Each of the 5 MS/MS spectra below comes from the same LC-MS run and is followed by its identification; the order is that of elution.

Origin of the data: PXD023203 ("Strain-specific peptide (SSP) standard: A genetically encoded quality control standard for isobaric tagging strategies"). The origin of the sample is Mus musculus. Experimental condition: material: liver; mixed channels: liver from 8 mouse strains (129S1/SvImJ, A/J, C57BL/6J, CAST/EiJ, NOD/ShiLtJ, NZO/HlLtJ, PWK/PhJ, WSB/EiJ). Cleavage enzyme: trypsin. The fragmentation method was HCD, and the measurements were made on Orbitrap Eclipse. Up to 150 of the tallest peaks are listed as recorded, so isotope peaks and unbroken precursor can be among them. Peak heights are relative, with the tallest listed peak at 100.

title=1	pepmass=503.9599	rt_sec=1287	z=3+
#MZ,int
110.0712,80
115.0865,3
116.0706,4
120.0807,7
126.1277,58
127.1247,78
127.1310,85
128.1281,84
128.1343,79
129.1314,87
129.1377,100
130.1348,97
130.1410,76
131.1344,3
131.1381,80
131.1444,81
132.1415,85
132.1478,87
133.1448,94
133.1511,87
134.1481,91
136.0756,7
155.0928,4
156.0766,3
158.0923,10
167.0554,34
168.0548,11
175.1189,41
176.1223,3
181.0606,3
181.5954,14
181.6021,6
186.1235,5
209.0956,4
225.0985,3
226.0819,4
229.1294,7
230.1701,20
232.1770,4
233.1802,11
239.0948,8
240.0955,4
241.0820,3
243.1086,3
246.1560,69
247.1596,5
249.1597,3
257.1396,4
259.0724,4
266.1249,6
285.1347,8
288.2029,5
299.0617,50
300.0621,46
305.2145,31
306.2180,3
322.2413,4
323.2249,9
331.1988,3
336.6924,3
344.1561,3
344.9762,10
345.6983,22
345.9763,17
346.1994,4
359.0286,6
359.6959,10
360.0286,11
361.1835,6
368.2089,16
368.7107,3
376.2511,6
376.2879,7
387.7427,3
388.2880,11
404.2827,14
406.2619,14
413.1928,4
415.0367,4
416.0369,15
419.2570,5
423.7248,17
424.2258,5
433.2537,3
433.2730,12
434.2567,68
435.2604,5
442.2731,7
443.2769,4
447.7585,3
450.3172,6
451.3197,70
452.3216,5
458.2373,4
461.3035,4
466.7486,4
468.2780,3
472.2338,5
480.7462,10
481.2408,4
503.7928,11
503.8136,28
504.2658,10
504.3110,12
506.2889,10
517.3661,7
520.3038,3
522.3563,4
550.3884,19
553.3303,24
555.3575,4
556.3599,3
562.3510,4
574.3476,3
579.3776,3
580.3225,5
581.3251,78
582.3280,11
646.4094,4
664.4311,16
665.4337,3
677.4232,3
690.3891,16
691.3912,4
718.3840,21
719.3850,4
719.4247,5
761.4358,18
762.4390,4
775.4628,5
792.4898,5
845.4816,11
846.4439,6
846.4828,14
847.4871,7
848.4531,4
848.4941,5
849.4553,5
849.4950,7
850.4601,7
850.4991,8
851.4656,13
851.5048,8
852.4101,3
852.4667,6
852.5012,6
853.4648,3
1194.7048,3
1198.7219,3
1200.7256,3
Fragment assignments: 451.3197 (y1 +K[TMTpro]), 550.3884 (y2 +V), 664.4311 (y3 +N), 792.4898 (y4 +Q), 434.2567 (b1 +[TMTpro]-E), 581.3251 (b2 +F), 718.3840 (b3 +H), 359.6959 (b3^2), 846.4439 (b4 +Q), 423.7248 (b4^2), 480.7462 (b5^2 +N), 775.4628 (y4-NH3), 472.2338 (b5-NH3^2), 406.2619 (a1), 553.3303 (a2), 690.3891 (a3), 413.1928 (internal-FHQ), 110.0712 (imm(H)), 120.0807 (imm(F)), 305.2145 (whole tag), 126.1277 (tag reporter), 127.1247 (tag reporter), 127.1310 (tag reporter), 128.1281 (tag reporter), 128.1343 (tag reporter), 129.1314 (tag reporter), 129.1377 (tag reporter), 130.1348 (tag reporter), 130.1410 (tag reporter), 131.1344 (tag reporter), 131.1381 (tag reporter), 131.1444 (tag reporter), 132.1415 (tag reporter), 132.1478 (tag reporter), 133.1448 (tag reporter), 133.1511 (tag reporter), 134.1481 (tag reporter), 306.2180 (whole tag+i), 424.2258 (b4^2+i), 435.2604 (b1+i), 452.3216 (y1+i), 582.3280 (b2+i), 665.4337 (y3+i), 691.3912 (a3+i), 719.3850 (b3+i)
Best hit: [TMTpro]-EFHQNVK[TMTpro], secure, 99%
Monoisotopic mass: 1508.8597 Da | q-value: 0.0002 | Measured neutral mass: 1508.858 Da

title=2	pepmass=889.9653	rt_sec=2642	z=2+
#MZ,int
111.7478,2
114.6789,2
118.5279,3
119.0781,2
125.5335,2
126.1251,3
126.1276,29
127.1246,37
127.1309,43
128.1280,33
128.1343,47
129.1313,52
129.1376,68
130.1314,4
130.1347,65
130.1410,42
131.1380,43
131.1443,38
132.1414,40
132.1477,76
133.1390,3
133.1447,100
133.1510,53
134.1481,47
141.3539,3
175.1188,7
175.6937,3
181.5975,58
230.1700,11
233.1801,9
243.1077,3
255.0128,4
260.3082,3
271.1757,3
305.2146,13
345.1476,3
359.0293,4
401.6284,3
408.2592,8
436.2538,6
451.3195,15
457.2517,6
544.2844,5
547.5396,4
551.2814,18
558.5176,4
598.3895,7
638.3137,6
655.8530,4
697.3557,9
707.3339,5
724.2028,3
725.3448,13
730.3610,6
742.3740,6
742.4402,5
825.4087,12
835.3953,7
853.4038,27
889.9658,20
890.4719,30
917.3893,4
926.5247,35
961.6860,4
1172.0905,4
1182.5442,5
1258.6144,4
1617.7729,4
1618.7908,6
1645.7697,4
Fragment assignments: 451.3195 (y1 +K[TMTpro]), 598.3895 (y2 +F), 742.4402 (y4 +GS), 926.5247 (y6 +PS), 436.2538 (b1 +[TMTpro]-M), 551.2814 (b2 +D), 638.3137 (b3 +S), 725.3448 (b4 +S), 853.4038 (b5 +Q), 707.3339 (b4-H2O), 835.3953 (b5-H2O), 408.2592 (a1), 825.4087 (a5), 889.9658 (precursor^2), 305.2146 (whole tag), 126.1251 (tag reporter), 126.1276 (tag reporter), 127.1246 (tag reporter), 127.1309 (tag reporter), 128.1280 (tag reporter), 128.1343 (tag reporter), 129.1313 (tag reporter), 129.1376 (tag reporter), 130.1314 (tag reporter), 130.1347 (tag reporter), 130.1410 (tag reporter), 131.1380 (tag reporter), 131.1443 (tag reporter), 132.1414 (tag reporter), 132.1477 (tag reporter), 133.1390 (tag reporter), 133.1447 (tag reporter), 133.1510 (tag reporter), 134.1481 (tag reporter), 890.4719 (precursor^2+i)
Best hit: [TMTpro]-MDSSQPSGSFK[TMTpro], secure, 99%
Monoisotopic mass: 1777.9166 Da | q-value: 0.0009 | Measured neutral mass: 1777.916 Da

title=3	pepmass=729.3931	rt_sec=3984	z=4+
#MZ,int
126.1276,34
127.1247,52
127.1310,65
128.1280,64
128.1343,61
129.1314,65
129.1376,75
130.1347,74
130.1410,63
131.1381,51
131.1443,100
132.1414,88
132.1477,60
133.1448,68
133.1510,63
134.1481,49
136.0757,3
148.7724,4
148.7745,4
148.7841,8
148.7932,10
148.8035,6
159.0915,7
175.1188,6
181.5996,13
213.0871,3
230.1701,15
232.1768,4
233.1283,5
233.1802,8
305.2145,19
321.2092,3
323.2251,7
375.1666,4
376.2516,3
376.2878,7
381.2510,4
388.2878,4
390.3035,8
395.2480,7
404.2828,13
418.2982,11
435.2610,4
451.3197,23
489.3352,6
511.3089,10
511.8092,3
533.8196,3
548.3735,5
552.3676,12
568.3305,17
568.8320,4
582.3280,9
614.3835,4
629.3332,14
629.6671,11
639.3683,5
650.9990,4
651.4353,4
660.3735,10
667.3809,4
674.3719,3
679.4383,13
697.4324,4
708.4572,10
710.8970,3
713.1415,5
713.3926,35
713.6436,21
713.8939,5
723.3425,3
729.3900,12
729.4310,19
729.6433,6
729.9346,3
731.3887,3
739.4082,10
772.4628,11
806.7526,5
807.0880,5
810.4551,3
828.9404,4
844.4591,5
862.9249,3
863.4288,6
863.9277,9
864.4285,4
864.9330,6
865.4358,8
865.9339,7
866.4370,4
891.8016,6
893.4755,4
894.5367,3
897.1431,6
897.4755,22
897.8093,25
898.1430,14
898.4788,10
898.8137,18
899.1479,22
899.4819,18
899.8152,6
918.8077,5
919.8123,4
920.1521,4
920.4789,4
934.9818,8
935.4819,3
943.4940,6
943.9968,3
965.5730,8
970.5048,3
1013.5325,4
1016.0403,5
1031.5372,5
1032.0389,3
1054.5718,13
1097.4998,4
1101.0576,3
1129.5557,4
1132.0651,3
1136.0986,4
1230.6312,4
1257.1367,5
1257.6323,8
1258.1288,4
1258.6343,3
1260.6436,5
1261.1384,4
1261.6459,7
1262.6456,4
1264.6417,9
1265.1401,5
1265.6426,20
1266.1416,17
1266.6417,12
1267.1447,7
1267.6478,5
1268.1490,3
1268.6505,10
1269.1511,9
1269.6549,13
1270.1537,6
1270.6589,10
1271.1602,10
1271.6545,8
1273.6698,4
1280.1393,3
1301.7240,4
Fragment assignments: 451.3197 (y1 +K[TMTpro]), 552.3676 (y2 +T), 651.4353 (y3 +V), 708.4572 (y4 +G), 894.5367 (y5 +W), 965.5730 (y6 +A), 667.3809 (y9^2 +RPD), 710.8970 (y10^2 +S), 418.2982 (b1 +[TMTpro]-I), 489.3352 (b2 +A), 395.2480 (b5^2 +SGR), 582.3280 (b8^2 +PYN), 674.3719 (b10^2 +PS), 772.4628 (b5-NH3), 435.2610 (b6-NH3^2), 390.3035 (a1), 548.3735 (a3), 713.3926 (precursor-CH4SO^4), 729.3900 (precursor^4), 375.1666 (internal-PYN), 136.0757 (imm(Y)), 159.0915 (imm(W)), 305.2145 (whole tag), 126.1276 (tag reporter), 127.1247 (tag reporter), 127.1310 (tag reporter), 128.1280 (tag reporter), 128.1343 (tag reporter), 129.1314 (tag reporter), 129.1376 (tag reporter), 130.1347 (tag reporter), 130.1410 (tag reporter), 131.1381 (tag reporter), 131.1443 (tag reporter), 132.1414 (tag reporter), 132.1477 (tag reporter), 133.1448 (tag reporter), 133.1510 (tag reporter), 134.1481 (tag reporter), 713.6436 (precursor-CH4SO^4+i), 713.8939 (precursor-CH4SO^4+2i), 729.6433 (precursor^4+i)
Best hit: [TMTpro]-IASGRPYNPSM[Oxidation]SRPDAWGVTK[TMTpro], secure, 99%
Monoisotopic mass: 2913.5416 Da | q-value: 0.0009 | Measured neutral mass: 2913.543 Da

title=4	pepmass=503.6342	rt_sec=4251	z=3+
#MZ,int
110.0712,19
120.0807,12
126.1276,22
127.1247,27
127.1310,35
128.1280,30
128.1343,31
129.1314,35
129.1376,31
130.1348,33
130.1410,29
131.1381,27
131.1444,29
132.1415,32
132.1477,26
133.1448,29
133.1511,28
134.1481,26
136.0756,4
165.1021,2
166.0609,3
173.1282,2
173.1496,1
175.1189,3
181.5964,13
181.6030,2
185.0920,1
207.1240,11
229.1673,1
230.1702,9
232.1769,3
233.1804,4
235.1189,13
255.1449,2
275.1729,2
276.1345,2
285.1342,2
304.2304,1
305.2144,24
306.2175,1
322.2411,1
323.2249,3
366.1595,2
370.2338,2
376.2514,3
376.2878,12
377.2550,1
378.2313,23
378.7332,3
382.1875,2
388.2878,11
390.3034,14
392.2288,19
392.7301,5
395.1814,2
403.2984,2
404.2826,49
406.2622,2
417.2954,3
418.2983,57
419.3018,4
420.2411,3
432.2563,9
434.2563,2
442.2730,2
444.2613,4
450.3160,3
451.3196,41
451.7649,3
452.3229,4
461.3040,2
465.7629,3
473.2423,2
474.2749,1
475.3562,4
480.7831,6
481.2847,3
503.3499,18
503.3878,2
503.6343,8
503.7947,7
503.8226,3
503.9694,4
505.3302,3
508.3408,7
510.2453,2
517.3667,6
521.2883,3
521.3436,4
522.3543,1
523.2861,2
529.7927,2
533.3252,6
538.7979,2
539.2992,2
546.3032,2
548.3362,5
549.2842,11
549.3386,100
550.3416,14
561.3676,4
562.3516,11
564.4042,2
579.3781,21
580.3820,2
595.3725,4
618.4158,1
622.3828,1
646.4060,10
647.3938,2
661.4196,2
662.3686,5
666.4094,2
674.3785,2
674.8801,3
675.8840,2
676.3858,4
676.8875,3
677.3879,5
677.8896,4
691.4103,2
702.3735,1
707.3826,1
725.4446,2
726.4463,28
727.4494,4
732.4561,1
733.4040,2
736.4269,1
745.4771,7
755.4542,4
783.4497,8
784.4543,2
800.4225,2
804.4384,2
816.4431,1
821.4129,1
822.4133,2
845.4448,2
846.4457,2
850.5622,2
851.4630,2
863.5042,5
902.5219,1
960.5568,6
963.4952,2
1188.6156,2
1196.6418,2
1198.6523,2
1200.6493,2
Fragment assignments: 451.3196 (y1 +K[TMTpro]), 579.3781 (y2 +Q), 726.4463 (y3 +F), 863.5042 (y4 +H), 432.2563 (y4^2), 960.5568 (y5 +P), 480.7831 (y5^2), 546.3032 (y6^2 +M), 418.2983 (b1 +[TMTpro]-I), 549.3386 (b2 +M), 783.4497 (b4 +PH), 392.2288 (b4^2), 465.7629 (b5^2 +F), 529.7927 (b6^2 +Q), 561.3676 (y2-H2O), 562.3516 (y2-NH3), 390.3034 (a1), 521.3436 (a2), 755.4542 (a4), 503.6343 (precursor^3), 207.1240 (internal-PH-CO), 235.1189 (internal-PH), 276.1345 (internal-FQ), 285.1342 (internal-HF), 366.1595 (internal-MPH), 382.1875 (internal-PHF), 510.2453 (internal-PHFQ), 110.0712 (imm(H)), 120.0807 (imm(F)), 305.2144 (whole tag), 126.1276 (tag reporter), 127.1247 (tag reporter), 127.1310 (tag reporter), 128.1280 (tag reporter), 128.1343 (tag reporter), 129.1314 (tag reporter), 129.1376 (tag reporter), 130.1348 (tag reporter), 130.1410 (tag reporter), 131.1381 (tag reporter), 131.1444 (tag reporter), 132.1415 (tag reporter), 132.1477 (tag reporter), 133.1448 (tag reporter), 133.1511 (tag reporter), 134.1481 (tag reporter), 306.2175 (whole tag+i), 392.7301 (b4^2+i), 419.3018 (b1+i), 452.3229 (y1+i), 481.2847 (y5^2+i), 503.9694 (precursor^3+i), 550.3416 (b2+i), 580.3820 (y2+i), 727.4494 (y3+i), 784.4543 (b4+i)
Best hit: [TMTpro]-IMPHFQK[TMTpro], secure, 99%
Monoisotopic mass: 1507.8830 Da | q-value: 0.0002 | Measured neutral mass: 1507.881 Da

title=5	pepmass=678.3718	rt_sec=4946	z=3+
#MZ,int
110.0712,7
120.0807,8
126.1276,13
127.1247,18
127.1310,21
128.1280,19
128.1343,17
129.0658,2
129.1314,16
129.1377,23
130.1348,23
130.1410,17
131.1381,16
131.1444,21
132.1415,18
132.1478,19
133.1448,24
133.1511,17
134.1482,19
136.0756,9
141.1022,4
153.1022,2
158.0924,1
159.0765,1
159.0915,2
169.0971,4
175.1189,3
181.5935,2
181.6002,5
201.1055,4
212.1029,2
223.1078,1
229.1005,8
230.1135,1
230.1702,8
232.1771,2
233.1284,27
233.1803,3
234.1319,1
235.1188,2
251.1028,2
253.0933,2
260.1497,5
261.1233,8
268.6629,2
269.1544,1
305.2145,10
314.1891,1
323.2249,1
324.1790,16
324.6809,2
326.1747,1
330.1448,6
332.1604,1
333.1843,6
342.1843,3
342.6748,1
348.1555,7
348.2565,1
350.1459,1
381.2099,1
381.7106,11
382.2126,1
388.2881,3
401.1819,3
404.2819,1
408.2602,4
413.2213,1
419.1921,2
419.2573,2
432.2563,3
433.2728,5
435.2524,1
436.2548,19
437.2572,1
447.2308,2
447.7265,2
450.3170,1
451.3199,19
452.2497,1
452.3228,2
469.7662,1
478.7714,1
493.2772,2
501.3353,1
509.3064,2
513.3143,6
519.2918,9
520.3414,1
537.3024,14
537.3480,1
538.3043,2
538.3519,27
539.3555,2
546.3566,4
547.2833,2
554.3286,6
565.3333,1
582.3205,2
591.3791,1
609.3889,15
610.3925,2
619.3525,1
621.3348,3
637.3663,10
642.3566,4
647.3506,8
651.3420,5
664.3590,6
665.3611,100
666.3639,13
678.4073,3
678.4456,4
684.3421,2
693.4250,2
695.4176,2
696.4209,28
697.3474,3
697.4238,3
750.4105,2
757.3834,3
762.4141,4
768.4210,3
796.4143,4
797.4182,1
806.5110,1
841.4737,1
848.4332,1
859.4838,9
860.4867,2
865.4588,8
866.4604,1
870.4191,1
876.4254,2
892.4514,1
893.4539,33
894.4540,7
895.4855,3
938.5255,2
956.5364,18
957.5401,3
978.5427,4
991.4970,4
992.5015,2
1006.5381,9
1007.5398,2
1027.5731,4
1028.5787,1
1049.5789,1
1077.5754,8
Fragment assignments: 451.3199 (y1 +K[TMTpro]), 538.3519 (y2 +S), 609.3889 (y3 +A), 696.4209 (y4 +S), 859.4838 (y5 +Y), 956.5364 (y6 +P), 478.7714 (y6^2), 1027.5731 (y7 +A), 436.2548 (b1 +[TMTpro]-M), 537.3024 (b2 +T), 665.3611 (b3 +Q), 762.4141 (b4 +P), 893.4539 (b5 +M), 1006.5381 (b6 +I), 1077.5754 (b7 +A), 520.3414 (y2-H2O), 591.3791 (y3-H2O), 678.4073 (y4-H2O), 841.4737 (y5-H2O), 938.5255 (y6-H2O), 469.7662 (y6-H2O^2), 519.2918 (b2-H2O), 647.3506 (b3-H2O), 876.4254 (b5-NH3), 408.2602 (a1), 509.3064 (a2), 637.3663 (a3), 865.4588 (a5), 978.5427 (a6), 1049.5789 (a7), 141.1022 (internal-AP-CO), 159.0765 (internal-SA), 169.0971 (internal-AP), 201.1055 (internal-PM-CO), 212.1029 (internal-TQ-H2O), 223.1078 (internal-YS-CO), 229.1005 (internal-PM), 230.1135 (internal-TQ), 233.1284 (internal-PY-CO), 251.1028 (internal-YS), 261.1233 (internal-PY), 330.1448 (internal-PYS-H2O), 332.1604 (internal-APY), 342.1843 (internal-PMI), 348.1555 (internal-PYS), 413.2213 (internal-PMIA), 419.1921 (internal-APYS), 136.0756 (imm(Y)), 305.2145 (whole tag), 126.1276 (tag reporter), 127.1247 (tag reporter), 127.1310 (tag reporter), 128.1280 (tag reporter), 128.1343 (tag reporter), 129.1314 (tag reporter), 129.1377 (tag reporter), 130.1348 (tag reporter), 130.1410 (tag reporter), 131.1381 (tag reporter), 131.1444 (tag reporter), 132.1415 (tag reporter), 132.1478 (tag reporter), 133.1448 (tag reporter), 133.1511 (tag reporter), 134.1482 (tag reporter), 234.1319 (internal-PY-CO+i), 437.2572 (b1+i), 452.3228 (y1+i), 538.3043 (b2+i), 539.3555 (y2+i), 610.3925 (y3+i), 666.3639 (b3+i), 697.4238 (y4+i), 860.4867 (y5+i), 866.4604 (a5+i), 894.4540 (b5+i), 957.5401 (y6+i), 1007.5398 (b6+i), 1028.5787 (y7+i)
Best hit: [TMTpro]-MTQPMIAPYSASK[TMTpro], secure, 99%
Monoisotopic mass: 2032.0983 Da | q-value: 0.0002 | Measured neutral mass: 2032.094 Da